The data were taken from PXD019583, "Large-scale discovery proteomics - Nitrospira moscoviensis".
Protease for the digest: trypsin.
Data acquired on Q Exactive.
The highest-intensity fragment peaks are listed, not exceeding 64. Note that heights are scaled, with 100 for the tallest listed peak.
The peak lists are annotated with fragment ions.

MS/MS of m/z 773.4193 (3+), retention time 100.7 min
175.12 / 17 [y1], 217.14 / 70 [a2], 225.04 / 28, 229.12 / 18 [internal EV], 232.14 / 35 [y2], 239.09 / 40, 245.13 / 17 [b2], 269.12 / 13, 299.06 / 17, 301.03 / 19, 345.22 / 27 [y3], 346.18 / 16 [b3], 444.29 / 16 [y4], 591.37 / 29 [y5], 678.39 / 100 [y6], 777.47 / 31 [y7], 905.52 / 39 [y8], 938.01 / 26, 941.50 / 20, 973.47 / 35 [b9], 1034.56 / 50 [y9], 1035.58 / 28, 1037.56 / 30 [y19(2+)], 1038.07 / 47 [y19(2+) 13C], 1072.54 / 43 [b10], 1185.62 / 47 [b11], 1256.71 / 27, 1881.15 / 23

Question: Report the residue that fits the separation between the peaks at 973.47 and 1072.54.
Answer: Taking the difference yields 99.07, in agreement with valine (V), residue mass 99.07.

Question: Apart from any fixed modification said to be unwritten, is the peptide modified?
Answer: None.

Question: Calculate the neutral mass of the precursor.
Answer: 2317.236 Da, the result of (m/z minus 1.00728) times 3.

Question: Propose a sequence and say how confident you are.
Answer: MLTVGERGEVLVEQVSFVLGR - high, 99%

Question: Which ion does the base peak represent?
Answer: The peak at m/z 678.39 is assigned to y6, which represents the last 6 residues (SFVLGR), charge 1+.

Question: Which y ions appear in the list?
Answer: y1, y2, y3, y4, y5, y6, y7, y8, y9 and y19.

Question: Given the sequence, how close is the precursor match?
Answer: Using the theoretical m/z of 773.4227, one obtains an error of -4.5 ppm.